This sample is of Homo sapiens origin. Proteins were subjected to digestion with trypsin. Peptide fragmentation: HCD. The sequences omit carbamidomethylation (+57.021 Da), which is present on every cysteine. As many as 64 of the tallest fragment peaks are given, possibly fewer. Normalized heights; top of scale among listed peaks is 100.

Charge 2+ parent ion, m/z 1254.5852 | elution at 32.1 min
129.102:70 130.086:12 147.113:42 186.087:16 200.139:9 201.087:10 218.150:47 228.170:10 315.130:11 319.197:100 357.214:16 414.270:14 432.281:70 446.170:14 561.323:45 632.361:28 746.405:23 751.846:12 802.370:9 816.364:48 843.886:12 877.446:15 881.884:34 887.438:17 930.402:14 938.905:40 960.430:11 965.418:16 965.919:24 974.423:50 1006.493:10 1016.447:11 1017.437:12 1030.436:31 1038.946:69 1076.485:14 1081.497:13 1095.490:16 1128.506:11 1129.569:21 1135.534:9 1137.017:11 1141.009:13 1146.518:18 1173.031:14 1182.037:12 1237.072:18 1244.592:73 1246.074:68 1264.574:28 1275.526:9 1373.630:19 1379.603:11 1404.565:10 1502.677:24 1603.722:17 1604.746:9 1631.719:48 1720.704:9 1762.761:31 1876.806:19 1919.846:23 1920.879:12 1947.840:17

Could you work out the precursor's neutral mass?
The calculation (m/z − 1.00728) × 2 returns 2507.156 Da.

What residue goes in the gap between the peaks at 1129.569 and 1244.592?
A gap of 115.023 fits aspartate (D), residue mass 115.027.

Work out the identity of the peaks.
{"y1 +K": 147.113, "y2 +A": 218.150, "y3 +T": 319.197, "y4 +L": 432.281, "y5 +E": 561.323, "y6 +A": 632.361, "y7 +N": 746.405, "y8 +M": 877.446, "y9 +E": 1006.493, "y10 +E": 1135.534, "y11 +E": 1264.574, "y12 +D": 1379.603, "y18++": 1076.485, "y19++ +E": 1141.009, "b2 +VK": 228.170, "b3 +E": 357.214, "b7": 887.438, "b9 +LE": 1129.569, "b10 +D": 1244.592, "b11 +E": 1373.630, "b12 +E": 1502.677, "b12++": 751.846, "b13 +E": 1631.719, "b13++": 816.364, "b14 +M": 1762.761, "b14++": 881.884, "b15 +N": 1876.806, "b15++": 938.905, "b16 +A": 1947.840, "b16++": 974.423, "b17++ +E": 1038.946, "b18++ +L": 1095.490, "y1-H2O": 129.102, "y1-NH3": 130.086, "y2-H2O": 200.139, "y4-H2O": 414.270, "y14-H2O": 1603.722, "y14-H2O++": 802.370, "b15-NH3++": 930.402, "b16-H2O++": 965.418, "b16-NH3++": 965.919, "b17-NH3++": 1030.436, "b19-H2O++": 1137.017, "a16": 1919.846, "precursor-NH3++": 1246.074, "internal NA": 186.087, "internal AE": 201.087, "internal NAE": 315.130, "internal EMNA": 446.170}

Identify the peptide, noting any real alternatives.
VKEMNERLEDEEEMNAELTAK - 99%

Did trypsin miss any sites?
2, after K2 and R7.

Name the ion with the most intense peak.
Ion: y3. m/z: 319.197. Corresponds to the last 3 residues (TAK), charge 1+.

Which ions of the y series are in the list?
y1, y2, y3, y4, y5, y6, y7, y8, y9, y10, y11, y12, y18 and y19.

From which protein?
Myosin-6 (MYH6, P13533), residues 921 to 941; it is shared, with other genes numbering 1.